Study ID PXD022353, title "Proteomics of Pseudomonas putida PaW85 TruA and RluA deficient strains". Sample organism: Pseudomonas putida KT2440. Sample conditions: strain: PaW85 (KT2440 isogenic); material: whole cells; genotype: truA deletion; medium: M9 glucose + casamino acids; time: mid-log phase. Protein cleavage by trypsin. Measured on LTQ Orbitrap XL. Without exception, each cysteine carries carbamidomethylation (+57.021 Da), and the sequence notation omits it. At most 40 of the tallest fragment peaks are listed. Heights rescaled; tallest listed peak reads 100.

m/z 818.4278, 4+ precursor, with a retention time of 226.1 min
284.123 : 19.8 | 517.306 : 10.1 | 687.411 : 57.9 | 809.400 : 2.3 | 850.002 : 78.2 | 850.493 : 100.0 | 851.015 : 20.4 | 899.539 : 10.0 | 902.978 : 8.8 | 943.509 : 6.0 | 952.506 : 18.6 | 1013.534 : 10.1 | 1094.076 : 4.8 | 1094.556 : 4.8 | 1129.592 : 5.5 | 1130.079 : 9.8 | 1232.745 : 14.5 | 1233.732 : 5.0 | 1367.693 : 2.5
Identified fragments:
517.306 → y4
687.411 → y6 +GI
850.493 → y7 +Y
1013.534 → y8 +Y
1367.693 → y12
902.978 → b17 2+
952.506 → b18 2+ +V
1094.076 → b21 2+ +PAD
1129.592 → b22 2+ +A
943.509 → b18-H2O 2+
284.123 → internal-PAD
Assignment: SSAASFRVEKDLLGTLEVPADAYYGIQTLR
Reliability: about even, 60%
Close rivals: anything else - about even, 40%
Precursor neutral mass: 3269.682 Da